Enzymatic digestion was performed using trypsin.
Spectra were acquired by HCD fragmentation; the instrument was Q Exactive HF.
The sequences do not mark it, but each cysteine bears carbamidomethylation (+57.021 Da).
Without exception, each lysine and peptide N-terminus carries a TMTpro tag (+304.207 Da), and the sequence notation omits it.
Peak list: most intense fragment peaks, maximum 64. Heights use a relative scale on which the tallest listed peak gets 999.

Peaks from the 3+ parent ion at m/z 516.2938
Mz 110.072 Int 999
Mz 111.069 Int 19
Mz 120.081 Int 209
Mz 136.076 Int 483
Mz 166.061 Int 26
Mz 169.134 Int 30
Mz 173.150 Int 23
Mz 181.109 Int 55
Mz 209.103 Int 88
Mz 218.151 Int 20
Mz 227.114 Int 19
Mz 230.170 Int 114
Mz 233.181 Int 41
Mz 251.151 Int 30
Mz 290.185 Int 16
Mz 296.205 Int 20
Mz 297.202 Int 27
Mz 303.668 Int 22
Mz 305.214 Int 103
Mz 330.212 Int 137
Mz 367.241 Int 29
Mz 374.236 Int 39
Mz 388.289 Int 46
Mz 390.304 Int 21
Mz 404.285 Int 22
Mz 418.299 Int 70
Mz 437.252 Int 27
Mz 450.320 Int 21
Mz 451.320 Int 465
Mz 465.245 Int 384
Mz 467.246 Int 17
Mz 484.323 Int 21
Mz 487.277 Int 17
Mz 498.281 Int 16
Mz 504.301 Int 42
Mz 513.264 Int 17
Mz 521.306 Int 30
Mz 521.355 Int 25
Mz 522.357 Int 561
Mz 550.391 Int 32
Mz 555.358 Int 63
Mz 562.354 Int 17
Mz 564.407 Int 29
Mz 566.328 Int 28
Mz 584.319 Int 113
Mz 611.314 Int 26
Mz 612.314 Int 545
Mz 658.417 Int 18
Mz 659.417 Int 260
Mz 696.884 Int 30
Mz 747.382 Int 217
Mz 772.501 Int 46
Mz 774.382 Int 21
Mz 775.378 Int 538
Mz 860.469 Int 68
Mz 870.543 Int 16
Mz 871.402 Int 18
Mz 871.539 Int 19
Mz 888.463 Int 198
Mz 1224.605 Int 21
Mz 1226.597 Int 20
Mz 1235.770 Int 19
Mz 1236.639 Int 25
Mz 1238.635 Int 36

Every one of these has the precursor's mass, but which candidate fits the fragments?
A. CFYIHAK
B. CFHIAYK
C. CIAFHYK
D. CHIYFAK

The answer is A. Matched fragment ions of the b and y series: 10 for A, 4 for B, 3 for C and 4 for D.

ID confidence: confident
Matched peaks: 451.320 [y1+], 522.357 [y2+], 659.417 [y3+], 330.212 [y3++], 772.501 [y4+], 465.245 [b1+], 612.314 [b2+], 775.378 [b3+], 888.463 [b4+], 513.264 [b5++], 437.252 [a1+], 584.319 [a2+], 747.382 [a3+], 860.469 [a4+], 181.109 [internal-HA-CO], 209.103 [internal-HA], 251.151 [internal-IH], 110.072 [immonium H], 120.081 [immonium F], 136.076 [immonium Y], 305.214 [whole tag]